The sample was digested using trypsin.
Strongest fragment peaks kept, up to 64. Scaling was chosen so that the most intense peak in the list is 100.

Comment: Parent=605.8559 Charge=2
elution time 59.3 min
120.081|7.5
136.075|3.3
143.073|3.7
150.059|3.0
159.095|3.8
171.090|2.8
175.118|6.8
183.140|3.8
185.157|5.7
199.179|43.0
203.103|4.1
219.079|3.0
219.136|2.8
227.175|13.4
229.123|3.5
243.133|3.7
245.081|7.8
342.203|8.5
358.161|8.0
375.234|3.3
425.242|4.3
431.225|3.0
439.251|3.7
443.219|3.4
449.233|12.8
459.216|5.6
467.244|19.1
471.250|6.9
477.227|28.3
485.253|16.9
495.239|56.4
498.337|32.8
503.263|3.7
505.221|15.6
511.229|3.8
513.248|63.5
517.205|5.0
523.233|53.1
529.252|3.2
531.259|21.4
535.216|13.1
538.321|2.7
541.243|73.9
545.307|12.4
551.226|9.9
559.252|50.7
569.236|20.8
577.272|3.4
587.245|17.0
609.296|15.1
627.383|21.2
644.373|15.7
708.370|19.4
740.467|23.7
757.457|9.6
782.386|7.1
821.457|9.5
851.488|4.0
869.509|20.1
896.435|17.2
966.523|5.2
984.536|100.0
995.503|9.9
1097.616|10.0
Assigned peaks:
* 984.536 = y8
* 199.179 = a2
* 498.337 = y4
* 740.467 = y6
* 627.383 = y5
* 869.509 = y7
* 227.175 = b2
* 1097.616 = y9
* 342.203 = b3
* 358.161 = int LDE
* 471.250 = b4
* 175.118 = y1
* 966.523 = y8-H2O
ID: LLDELEPLLR
Match probability: 0.99
PTMs: none
Formula: C55H95N13O17
Precursor mass error: +0.3 ppm
Share of listed intensity explained: 30%
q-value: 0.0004
Stretches of unproven order: P7-L9